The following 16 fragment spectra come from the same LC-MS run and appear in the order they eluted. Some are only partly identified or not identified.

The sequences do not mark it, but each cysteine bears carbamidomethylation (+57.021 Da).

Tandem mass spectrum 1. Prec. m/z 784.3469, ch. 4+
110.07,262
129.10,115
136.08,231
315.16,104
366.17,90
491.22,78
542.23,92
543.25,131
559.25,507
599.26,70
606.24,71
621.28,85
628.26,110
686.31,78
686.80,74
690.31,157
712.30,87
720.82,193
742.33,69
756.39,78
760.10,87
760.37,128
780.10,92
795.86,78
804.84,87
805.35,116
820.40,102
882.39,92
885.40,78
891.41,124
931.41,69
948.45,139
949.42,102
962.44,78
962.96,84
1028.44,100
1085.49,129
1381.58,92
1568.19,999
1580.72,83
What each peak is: 110.07 imm(H); 315.16 y3-NH3; 542.23 b5-NH3; 543.25 y10 2+; 559.25 b5; 686.31 b12 2+; 720.82 b13-H3PO4 2+; 780.10 prec-NH3 4+; 804.84 b15-H3PO4 2+; 882.39 y16 2+; 891.41 y8; 931.41 y9-NH3; 1085.49 y10
Possible identities:
  RSAEDMPPRDSES[+79.9663]PAPVFHGEDDTVQGK (prob. 0.60)

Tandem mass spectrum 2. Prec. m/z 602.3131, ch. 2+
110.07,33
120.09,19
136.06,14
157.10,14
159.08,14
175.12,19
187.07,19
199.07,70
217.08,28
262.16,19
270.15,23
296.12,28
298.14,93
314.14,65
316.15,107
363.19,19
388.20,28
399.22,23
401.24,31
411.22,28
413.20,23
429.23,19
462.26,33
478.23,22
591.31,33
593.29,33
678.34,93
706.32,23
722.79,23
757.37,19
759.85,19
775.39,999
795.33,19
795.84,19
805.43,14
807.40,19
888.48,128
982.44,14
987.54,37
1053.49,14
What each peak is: 175.12 y1; 199.07 b2-H2O; 217.08 b2; 262.16 y2; 296.12 int PSE-H2O; 298.14 b3-H2O; 314.14 int PSE; 316.15 b3; 363.19 y3; 388.20 y7 2+; 401.24 a4; 411.22 b4-H2O; 413.20 int PSEV; 429.23 b4; 591.31 y5; 678.34 y6; 757.37 y7-H2O; 775.39 y7; 888.48 y8; 987.54 y9
Possible identities:
  ESVLPSEVTSR (prob. 0.99)
Mods: none

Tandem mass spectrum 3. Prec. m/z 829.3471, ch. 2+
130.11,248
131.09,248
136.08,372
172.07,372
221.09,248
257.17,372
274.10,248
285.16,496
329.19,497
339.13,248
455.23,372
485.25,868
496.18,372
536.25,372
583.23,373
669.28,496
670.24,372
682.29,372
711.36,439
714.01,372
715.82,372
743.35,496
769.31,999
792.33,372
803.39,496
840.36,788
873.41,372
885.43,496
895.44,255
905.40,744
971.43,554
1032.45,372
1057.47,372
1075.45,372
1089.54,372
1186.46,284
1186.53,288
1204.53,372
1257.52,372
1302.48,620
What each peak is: 285.16 b3; 329.19 y3; 485.25 y5-H3PO4; 583.23 y5; 669.28 b7-H2O; 682.29 y6; 769.31 y7; 792.33 y15-NH3 2+; 840.36 y8; 873.41 y9-H3PO4; 1057.47 b11-H2O; 1075.45 b11; 1204.53 y12-H3PO4; 1302.48 y12
Possible identities:
  GNIADSEMASVSS[+79.9663]PGR (prob. 0.95)
Mods: phosphorylation on S13

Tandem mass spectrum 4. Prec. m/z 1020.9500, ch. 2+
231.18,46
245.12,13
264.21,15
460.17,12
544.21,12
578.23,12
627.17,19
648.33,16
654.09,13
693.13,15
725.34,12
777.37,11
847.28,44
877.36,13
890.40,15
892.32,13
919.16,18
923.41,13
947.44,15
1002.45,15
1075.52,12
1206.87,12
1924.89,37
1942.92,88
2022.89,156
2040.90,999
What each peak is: 460.17 b4; 648.33 y6; 777.37 y7; 947.44 y9-H3PO4; 1075.52 y10-H3PO4; 2040.90 prec
Possible identities:
  ETNDSLAHKTS[+79.9663]ETAEATR (prob. 0.35)
  ETNDSLAHKT[+79.9663]SETAEATR (prob. 0.25)
  ETNDS[+79.9663]LAHKTSETAEATR (prob. 0.25)

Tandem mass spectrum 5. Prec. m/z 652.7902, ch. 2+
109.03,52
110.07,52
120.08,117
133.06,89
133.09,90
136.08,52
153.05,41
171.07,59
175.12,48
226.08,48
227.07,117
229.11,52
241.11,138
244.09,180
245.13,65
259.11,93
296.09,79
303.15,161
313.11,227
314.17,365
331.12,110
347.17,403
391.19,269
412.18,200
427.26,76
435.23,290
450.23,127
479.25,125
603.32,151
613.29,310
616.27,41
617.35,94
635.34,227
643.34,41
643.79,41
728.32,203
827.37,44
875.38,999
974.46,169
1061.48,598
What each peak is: 120.08 imm(F); 136.08 imm(Y); 175.12 y1; 226.08 b2-H2O; 227.07 b2-NH3; 244.09 b2; 313.11 b3-H2O; 331.12 b3; 412.18 b4-H2O; 450.23 y4; 613.29 y5; 643.79 prec-H2O 2+; 728.32 y6; 875.38 y7; 974.46 y8; 1061.48 y9
Possible identities:
  DQSVFDYSTSR (prob. 0.99)
Mods: none

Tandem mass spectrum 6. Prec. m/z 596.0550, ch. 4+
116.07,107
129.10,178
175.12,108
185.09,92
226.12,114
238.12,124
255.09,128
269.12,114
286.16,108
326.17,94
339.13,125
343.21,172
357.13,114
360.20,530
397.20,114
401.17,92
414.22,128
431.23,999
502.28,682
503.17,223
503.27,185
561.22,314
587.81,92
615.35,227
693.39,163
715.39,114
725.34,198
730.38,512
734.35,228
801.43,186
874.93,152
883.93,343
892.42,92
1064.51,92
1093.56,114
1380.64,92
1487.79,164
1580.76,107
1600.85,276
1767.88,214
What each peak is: 175.12 y1; 185.09 b3-H2O 2+; 360.20 y3; 401.17 int PSTD; 414.22 y4-NH3; 431.23 y4; 502.28 y5; 615.35 y6; 693.39 b6-H2O; 725.34 b14-H2O 2+; 730.38 y7; 734.35 b14 2+; 801.43 y8; 874.93 b17-H2O 2+; 883.93 b17 2+; 1093.56 b10-H2O; 1380.64 b13; 1580.76 b15
Possible identities:
  EEKPKVPSTDPDGSLADLAAGQR (prob. 0.90)
Mods: none

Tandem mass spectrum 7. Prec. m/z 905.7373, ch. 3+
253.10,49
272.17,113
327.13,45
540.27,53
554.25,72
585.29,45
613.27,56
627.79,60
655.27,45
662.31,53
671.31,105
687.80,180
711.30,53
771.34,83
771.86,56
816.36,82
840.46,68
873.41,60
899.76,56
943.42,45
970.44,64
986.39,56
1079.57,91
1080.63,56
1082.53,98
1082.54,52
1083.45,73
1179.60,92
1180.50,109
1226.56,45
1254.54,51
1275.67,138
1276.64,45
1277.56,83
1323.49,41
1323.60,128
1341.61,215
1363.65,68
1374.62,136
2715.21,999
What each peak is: 253.10 int DH; 272.17 y2; 554.25 b10 2+; 613.27 b5; 627.79 b11 2+; 655.27 y5-H2O; 662.31 b12-H2O 2+; 671.31 b12 2+; 687.80 y12 2+; 711.30 b13-NH3 2+; 771.34 b7; 970.44 b9; 986.39 y8; 1082.53 y10-H3PO4; 1083.45 y9; 1179.60 y11-H3PO4; 1180.50 y10; 1254.54 b11; 1276.64 y12-H3PO4; 1277.56 y11; 1323.60 b12-H2O; 1341.61 b12; 1363.65 y13-H3PO4; 1374.62 y12; 2715.21 prec
Possible identities:
  FNDHVSAQAHFSPPPPPSEFSS[+79.9663]PR (prob. 0.70)
  FNDHVSAQAHFSPPPPPSEFS[+79.9663]SPR (prob. 0.15)
  FNDHVSAQAHFSPPPPPS[+79.9663]EFSSPR (prob. 0.05)

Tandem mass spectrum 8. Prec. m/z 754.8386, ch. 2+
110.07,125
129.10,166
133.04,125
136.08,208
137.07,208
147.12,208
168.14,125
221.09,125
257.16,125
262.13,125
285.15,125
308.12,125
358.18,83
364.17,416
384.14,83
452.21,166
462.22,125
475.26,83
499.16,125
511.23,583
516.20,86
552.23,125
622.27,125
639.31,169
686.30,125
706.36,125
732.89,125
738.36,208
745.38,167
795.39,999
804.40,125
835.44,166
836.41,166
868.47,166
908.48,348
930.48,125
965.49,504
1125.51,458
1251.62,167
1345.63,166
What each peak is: 129.10 y1-H2O; 136.08 imm(Y); 147.12 y1; 221.09 b2; 364.17 y3; 511.23 y4; 622.27 y5-NH3; 738.36 y6; 795.39 y7; 908.48 y8; 965.49 y9; 1125.51 y10; 1345.63 y12
Possible identities:
  YGYCGLGVQFCGK (prob. 0.99)
Mods: only the fixed ones

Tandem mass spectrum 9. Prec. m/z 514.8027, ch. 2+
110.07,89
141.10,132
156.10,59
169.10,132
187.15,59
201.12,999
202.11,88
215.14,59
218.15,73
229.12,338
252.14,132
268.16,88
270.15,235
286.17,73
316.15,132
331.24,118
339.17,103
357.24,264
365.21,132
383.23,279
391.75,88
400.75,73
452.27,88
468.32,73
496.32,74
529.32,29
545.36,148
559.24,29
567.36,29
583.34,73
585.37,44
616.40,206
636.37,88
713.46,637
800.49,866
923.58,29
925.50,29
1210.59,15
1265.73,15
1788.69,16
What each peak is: 169.10 int PA; 187.15 int TL-CO; 201.12 a2; 215.14 int TL; 229.12 b2; 252.14 int PAT-H2O; 270.15 int PAT; 316.15 b3; 331.24 y3; 357.24 y7 2+; 383.23 int PATL; 391.75 y8-H2O 2+; 400.75 y8 2+; 496.32 int PATLL; 545.36 y5; 616.40 y6; 713.46 y7; 800.49 y8
Possible identities:
  DLSPATLLAK (prob. 0.99)
Mods: none

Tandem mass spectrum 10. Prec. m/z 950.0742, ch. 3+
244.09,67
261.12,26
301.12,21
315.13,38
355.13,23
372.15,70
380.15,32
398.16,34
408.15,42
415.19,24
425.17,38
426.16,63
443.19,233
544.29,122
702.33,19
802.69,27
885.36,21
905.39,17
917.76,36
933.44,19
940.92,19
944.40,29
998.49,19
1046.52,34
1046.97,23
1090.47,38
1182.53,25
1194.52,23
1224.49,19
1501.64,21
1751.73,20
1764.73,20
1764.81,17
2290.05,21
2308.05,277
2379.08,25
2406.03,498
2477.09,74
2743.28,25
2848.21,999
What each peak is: 244.09 b3; 301.12 int GDQ; 315.13 int DQA; 372.15 b4; 415.19 a5; 425.17 b5-H2O; 426.16 b5-NH3; 443.19 b5; 544.29 y6; 702.33 y14-H3PO4 2+; 885.36 b9; 933.44 y18-H3PO4 2+; 944.40 prec-NH3 3+; 1046.97 y19 2+; 1090.47 y20 2+; 1182.53 y11; 1194.52 y22-H2O 2+; 1501.64 y14; 2308.05 y22-H3PO4; 2379.08 y23-H3PO4; 2406.03 y22; 2477.09 y23; 2848.21 prec
Possible identities:
  AGDQAPESELAYDFGDESVRS[+79.9663]PGSAGR (prob. 0.75)
  AGDQAPESELAYDFGDES[+79.9663]VRSPGSAGR (prob. 0.10)

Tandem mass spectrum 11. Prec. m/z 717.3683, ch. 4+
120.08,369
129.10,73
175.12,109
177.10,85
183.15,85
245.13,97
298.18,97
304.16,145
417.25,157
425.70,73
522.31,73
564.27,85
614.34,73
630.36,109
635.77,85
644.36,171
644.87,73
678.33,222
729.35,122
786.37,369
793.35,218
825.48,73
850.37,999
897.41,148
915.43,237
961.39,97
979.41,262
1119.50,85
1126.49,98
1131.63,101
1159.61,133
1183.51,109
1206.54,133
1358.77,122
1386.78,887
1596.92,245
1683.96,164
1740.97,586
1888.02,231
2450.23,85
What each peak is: 175.12 y1; 635.77 y10 2+; 644.36 b6; 793.35 y6-H2O; 1183.51 y9; 1596.92 b14; 1683.96 b15
Possible identities:
  QSTLITRWVVEGLISKEDWPSS[+79.9663]VR (prob. 0.25)
  QSTLITRWVVEGLISKEDWPS[+79.9663]SVR (prob. 0.20)
  QSTLITRWVVEGLIS[+79.9663]KEDWPSSVR (prob. 0.05)

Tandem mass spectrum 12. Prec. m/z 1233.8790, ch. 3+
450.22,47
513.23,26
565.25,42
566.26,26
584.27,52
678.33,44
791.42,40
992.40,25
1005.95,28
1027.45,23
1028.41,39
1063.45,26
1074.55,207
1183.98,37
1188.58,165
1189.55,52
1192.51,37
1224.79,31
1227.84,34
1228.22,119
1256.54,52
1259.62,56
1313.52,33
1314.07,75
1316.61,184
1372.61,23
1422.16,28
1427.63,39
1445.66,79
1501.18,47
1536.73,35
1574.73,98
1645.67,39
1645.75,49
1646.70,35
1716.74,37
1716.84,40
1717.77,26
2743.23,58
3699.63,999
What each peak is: 450.22 y4; 565.25 y5; 678.33 y6; 791.42 y7; 992.40 b20 2+; 1063.45 b22 2+; 1074.55 y10; 1188.58 y11; 1192.51 b24 2+; 1228.22 prec-NH3 3+; 1256.54 b26 2+; 1259.62 y12; 1316.61 y13; 1445.66 y14; 1574.73 y15; 1645.75 y16; 2743.23 y27; 3699.63 prec
Possible identities:
  TTSS[+79.9663]TAAGTVPHDGAFETTAAAEEGANPADLLDSTDK (prob. 0.20)
  TTS[+79.9663]STAAGTVPHDGAFETTAAAEEGANPADLLDSTDK (prob. 0.15)
  T[+79.9663]TSSTAAGTVPHDGAFETTAAAEEGANPADLLDSTDK (prob. 0.15)
  TTSST[+79.9663]AAGTVPHDGAFETTAAAEEGANPADLLDSTDK (prob. 0.10)

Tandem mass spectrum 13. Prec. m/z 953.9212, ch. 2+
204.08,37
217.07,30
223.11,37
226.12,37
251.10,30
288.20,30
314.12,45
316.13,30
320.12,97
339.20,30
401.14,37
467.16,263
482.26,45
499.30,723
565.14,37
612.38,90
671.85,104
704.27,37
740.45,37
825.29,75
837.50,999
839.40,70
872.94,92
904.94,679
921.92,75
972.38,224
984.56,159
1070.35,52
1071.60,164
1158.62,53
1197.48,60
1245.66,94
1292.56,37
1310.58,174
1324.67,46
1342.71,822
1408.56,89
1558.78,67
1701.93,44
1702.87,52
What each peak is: 223.11 a2; 251.10 b2; 288.20 y2; 320.12 b3-H3PO4; 339.20 int PQL; 467.16 b4-H3PO4; 499.30 y4; 565.14 b4; 612.38 y5; 671.85 y12 2+; 740.45 y6; 837.50 y7; 904.94 prec-H3PO4 2+; 921.92 prec-CH4SO 2+; 972.38 b9-H3PO4; 984.56 y8; 1070.35 b9; 1071.60 y9; 1158.62 y10; 1197.48 b11-H3PO4; 1245.66 y11; 1310.58 b12-H3PO4; 1342.71 y12; 1408.56 b12; 1558.78 y14-H3PO4
Possible identities:
  SYS[+79.9663]M[+15.9949]PSSSFPQLPNIR (prob. 0.90)
  S[+79.9663]YSM[+15.9949]PSSSFPQLPNIR (prob. 0.05)
Mods: phosphorylation on S3 and oxidation on M4

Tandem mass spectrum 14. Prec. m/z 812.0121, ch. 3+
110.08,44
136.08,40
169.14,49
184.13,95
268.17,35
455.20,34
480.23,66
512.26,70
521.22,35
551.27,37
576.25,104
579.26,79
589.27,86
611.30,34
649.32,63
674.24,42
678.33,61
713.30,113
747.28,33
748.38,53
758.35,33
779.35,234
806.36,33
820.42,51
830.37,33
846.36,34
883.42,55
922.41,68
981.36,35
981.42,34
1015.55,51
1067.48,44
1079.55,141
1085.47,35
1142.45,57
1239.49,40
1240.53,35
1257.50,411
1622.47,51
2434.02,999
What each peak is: 551.27 a6; 576.25 y6-H3PO4; 579.26 b6; 589.27 y11 2+; 674.24 y6; 678.33 b7; 713.30 y7-H3PO4; 779.35 prec-H3PO4 3+; 883.42 y9-H3PO4; 922.41 b9; 1079.55 y11-H3PO4; 1085.47 b10; 1239.49 b12-H2O; 1257.50 b12; 2434.02 prec
Possible identities:
  GQQGHAVDEYGDPVAVHGS[+79.9663]M[+15.9949]GAR (prob. 0.90)
Mods: phosphorylation on S19 and oxidation on M20

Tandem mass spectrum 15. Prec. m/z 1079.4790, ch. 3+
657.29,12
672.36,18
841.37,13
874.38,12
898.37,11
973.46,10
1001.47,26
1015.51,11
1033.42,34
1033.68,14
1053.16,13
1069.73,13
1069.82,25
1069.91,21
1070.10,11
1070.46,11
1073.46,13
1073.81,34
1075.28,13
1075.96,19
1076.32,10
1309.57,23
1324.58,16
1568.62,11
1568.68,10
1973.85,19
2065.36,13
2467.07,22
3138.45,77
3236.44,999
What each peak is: 657.29 b6; 672.36 y7; 841.37 b16 2+; 973.46 a10; 1001.47 b10; 1073.46 prec-H2O 3+; 1073.81 prec-NH3 3+; 1324.58 b13; 1568.68 b15; 2467.07 b23-H3PO4
Possible identities:
  RGANEEASSVHADEDLNGPYERS[+79.9663]PNATAAK (prob. 0.55)

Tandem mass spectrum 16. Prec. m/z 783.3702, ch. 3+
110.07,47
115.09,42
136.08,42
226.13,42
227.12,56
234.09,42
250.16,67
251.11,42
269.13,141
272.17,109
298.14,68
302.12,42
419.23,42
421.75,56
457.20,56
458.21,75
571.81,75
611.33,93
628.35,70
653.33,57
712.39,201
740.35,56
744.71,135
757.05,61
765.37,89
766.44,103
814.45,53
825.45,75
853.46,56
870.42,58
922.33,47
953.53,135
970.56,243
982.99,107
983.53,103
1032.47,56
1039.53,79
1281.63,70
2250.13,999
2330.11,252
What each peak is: 250.16 y4 2+; 269.13 b2-NH3; 272.17 y2; 421.75 y7 2+; 571.81 y11 2+; 611.33 y5-NH3; 628.35 y5; 653.33 b6; 712.39 y6-NH3; 766.44 b7; 825.45 y7-NH3; 853.46 b8; 870.42 y18-H3PO4 2+; 953.53 y9-NH3; 970.56 y9; 982.99 y20-H3PO4 2+; 1039.53 b10
Possible identities:
  ERPQAAISGES[+79.9663]GDGALTEARPR (prob. 0.90)
Mods: phosphorylation on S11

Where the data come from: The sample: organism: Hordeum vulgare; strain: Golden Promise; material: embryo; extract: phosphopeptide enrichment (HAMMOC, titania). Enzyme used for proteolysis: trypsin. The mass spectrometer used for acquisition was TripleTOF 5600.